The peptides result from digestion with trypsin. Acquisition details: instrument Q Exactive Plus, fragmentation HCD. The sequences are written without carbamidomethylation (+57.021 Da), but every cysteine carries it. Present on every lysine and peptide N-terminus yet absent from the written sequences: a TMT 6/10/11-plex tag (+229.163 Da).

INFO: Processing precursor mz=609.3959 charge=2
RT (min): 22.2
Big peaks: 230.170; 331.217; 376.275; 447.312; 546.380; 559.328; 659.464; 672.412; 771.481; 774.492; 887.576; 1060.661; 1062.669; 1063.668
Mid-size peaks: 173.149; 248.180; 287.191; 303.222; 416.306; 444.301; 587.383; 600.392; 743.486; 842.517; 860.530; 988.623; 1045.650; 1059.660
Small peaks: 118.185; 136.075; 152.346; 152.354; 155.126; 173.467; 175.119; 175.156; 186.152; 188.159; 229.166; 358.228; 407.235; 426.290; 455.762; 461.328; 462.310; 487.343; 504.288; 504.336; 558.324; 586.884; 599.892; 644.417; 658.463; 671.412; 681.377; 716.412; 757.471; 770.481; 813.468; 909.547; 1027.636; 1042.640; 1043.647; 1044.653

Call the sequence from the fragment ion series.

Precursor neutral mass is 1216.777 Da (m/z 609.3959, charge state 2+).

Stepping through the y ions from the C-terminus, beginning from water plus a proton (19.018):
y1 376.275: +357.257 = K(+229.16)
y2 447.312: +71.037 = A
y3 546.380: +99.068 = V
y4 659.464: +113.084 = L/I
y5 774.492: +115.028 = D
y6 887.576: +113.084 = L/I
How far from the last y ion to MH+? 330.21 = T with the terminal +229.16

Reading from the N-terminal end, the b series starts at a proton (1.007):
b1 331.217: +330.210 = T with the terminal +229.16
b2 444.301: +113.084 = L/I
b3 559.328: +115.027 = D
b4 672.412: +113.084 = L/I
b5 771.481: +99.069 = V
b6 842.517: +71.036 = A
Taking water and the last b ion from MH+ leaves 357.26 = K(+229.16)

matched_peptide = TLDLVAK; calculated_mass = 1216.780 Da. The ladders do not distinguish L from I.

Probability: 99%
Labelled peaks: 376.28 (y1); 447.31 (y2); 546.38 (y3); 659.46 (y4); 774.49 (y5); 887.58 (y6); 331.22 (b1); 444.30 (b2); 559.33 (b3); 672.41 (b4); 771.48 (b5); 842.52 (b6); 757.47 (y5-NH3); 426.29 (b2-H2O); 303.22 (a1); 416.31 (a2); 644.42 (a4); 743.49 (a5); 600.39 (p-H2O++); 230.17 (tag ion)